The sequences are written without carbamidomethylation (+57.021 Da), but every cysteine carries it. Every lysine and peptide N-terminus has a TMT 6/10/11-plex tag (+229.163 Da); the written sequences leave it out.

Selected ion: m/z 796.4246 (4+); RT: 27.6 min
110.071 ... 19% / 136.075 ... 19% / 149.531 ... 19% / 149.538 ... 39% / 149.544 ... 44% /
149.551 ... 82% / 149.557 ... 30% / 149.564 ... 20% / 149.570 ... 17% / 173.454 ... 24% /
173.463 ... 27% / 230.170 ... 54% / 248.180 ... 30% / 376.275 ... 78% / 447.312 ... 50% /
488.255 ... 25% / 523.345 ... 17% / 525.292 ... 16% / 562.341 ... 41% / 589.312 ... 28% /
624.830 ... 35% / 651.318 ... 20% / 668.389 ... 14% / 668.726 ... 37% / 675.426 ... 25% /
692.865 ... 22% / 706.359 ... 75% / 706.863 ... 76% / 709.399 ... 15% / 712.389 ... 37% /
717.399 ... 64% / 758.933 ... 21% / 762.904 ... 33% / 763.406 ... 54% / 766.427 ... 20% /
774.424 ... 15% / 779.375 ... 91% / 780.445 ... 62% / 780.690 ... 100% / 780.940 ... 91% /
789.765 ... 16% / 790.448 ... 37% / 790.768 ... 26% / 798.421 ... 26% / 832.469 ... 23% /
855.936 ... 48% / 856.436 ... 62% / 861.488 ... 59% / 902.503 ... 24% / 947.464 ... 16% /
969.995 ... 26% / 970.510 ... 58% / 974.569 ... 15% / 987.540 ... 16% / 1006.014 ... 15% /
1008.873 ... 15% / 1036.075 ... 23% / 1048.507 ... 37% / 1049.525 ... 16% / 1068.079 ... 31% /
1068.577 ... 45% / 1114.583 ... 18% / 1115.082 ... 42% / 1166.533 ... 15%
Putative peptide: EEYQPATPGLGM[Oxidation]FVEVKDPEDK - high
Modified residues: oxidation on M12
Formula: C134[13C]12H227N28[15N]3O45S
Calculated mass: 3181.6462 Da
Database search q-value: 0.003
Explained peaks: b4 at 779.375 | y1 at 376.275 | y21^4+ at 706.863 | y4 at 717.399 | tag ion at 230.170 | y15^2+ 13C at 1068.577 | b7 at 1048.507 | y15^3+ at 712.389 | y15^2+ at 1068.079 | b2 at 488.255 | y15-CH4SO^2+ at 1036.075 | y10^2+ at 832.469 | y9^2+ at 758.933 | b3 at 651.318 | imm. Y at 136.075 | b6 at 947.464 | y8^2+ at 709.399

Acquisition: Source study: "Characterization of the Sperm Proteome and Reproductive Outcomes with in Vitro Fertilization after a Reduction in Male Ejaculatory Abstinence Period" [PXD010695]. The sample originates from Homo sapiens. Recorded for this sample: material: sperm from semen; clinical group: normal. Digested with trypsin. Note that the data were acquired on Orbitrap Fusion with HCD fragmentation.